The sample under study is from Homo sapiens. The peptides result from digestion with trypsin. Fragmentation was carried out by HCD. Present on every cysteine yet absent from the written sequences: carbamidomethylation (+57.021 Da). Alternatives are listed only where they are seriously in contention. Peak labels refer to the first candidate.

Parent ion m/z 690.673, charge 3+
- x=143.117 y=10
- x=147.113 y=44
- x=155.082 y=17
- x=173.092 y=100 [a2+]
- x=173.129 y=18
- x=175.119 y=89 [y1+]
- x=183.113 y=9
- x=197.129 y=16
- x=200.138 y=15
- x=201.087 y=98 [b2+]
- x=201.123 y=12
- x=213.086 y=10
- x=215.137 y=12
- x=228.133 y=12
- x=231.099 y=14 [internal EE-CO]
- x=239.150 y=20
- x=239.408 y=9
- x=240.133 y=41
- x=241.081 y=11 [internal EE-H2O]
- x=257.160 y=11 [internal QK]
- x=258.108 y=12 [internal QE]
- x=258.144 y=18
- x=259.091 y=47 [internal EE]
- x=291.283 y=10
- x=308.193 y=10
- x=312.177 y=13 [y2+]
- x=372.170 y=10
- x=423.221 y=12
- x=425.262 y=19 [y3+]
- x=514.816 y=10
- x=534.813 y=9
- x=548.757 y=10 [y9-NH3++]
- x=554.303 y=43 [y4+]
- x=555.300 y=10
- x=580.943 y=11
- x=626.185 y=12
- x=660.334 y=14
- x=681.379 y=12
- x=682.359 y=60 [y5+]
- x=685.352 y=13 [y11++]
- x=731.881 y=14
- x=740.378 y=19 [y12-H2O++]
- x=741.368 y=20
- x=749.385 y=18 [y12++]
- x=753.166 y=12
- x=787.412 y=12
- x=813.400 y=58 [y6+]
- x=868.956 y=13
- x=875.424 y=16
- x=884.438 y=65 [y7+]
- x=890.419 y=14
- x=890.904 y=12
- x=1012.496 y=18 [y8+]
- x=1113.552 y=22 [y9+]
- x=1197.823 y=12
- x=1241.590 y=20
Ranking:
* AEEEIQKQTQAMQELHR selected as M+1 | very likely, 90%
PTMs: none
Chemical formula: C85H141N27O31S
Intensity explained: 58%
Bonds covered: 12 of 16
From protein: GTPase IMAP family member 4 (GIMAP4, Q9NUV9)
Taxon: Homo sapiens
Stretches of unproven order: A1-E2, E3-I5, K7-Q8